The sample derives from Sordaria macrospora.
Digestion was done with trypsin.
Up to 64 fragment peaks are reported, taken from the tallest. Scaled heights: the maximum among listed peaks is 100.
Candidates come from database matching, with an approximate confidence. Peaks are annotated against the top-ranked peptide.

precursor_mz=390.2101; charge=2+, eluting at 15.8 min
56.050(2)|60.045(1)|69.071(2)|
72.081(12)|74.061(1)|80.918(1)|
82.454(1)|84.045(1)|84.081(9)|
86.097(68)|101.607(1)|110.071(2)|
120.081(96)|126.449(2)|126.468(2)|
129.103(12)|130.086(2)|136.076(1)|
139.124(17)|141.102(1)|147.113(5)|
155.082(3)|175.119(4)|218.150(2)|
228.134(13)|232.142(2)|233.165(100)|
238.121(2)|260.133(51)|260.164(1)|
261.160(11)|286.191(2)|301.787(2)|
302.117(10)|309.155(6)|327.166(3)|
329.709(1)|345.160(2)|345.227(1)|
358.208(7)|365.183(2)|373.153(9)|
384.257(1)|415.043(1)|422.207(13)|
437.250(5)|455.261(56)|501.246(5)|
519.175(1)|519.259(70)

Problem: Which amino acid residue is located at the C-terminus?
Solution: Lysine, K.

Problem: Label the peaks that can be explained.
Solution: 147.113 (y1) | 218.150 (y2) | 365.183 (y3) | 422.207 (y4) | 519.259 (y5) | 260.133 (y5^2) | 261.160 (b2) | 358.208 (b3) | 129.103 (y1-H2O) | 130.086 (y1-NH3) | 455.261 (y5-CH4SO) | 228.134 (y5-CH4SO^2) | 233.165 (a2) | 155.082 (PG internal) | 302.117 (PGM(+15.99) internal) | 373.153 (PGM(+15.99)A internal) | 84.081 (K-NH3 immonium) | 86.097 (L/I immonium) | 120.081 (F immonium)

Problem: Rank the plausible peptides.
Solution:
  FLPGM(+15.99)AK | 99%

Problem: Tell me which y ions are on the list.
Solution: y1, y2, y3, y4 and y5.